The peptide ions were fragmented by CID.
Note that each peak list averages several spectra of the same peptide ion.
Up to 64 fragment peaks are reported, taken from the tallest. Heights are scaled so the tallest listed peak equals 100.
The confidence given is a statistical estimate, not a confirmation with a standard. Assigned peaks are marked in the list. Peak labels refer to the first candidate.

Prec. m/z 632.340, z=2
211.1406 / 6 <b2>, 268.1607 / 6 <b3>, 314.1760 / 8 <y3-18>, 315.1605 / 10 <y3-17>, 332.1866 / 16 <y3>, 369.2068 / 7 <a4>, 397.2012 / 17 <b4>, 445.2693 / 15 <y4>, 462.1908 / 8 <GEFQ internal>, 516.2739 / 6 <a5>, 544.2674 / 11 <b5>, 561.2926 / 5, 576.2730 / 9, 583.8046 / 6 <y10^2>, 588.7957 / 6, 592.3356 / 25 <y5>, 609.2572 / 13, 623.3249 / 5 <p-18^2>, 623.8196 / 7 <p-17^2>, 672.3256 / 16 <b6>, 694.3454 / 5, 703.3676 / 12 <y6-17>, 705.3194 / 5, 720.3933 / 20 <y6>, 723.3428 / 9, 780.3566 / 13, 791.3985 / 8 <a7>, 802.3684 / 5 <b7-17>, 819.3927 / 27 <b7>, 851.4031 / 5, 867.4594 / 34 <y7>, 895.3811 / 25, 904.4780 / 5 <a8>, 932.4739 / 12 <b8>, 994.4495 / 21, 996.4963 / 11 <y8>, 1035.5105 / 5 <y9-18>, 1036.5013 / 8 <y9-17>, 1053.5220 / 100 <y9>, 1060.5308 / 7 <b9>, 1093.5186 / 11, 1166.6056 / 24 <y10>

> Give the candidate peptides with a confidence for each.
PIGEFQFIQGK, firm, 99%

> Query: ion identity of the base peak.
m/z 1053.5220 is y9: the last 9 residues (GEFQFIQGK), charge 1+.

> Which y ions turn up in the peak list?
y3, y4, y5, y6, y7, y8, y9 and y10.

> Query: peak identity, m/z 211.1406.
At m/z 211.1406 the ion is b2, which denotes the first 2 residues (PI), charge 1+.

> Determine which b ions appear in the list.
b2, b3, b4, b5, b6, b7, b8 and b9.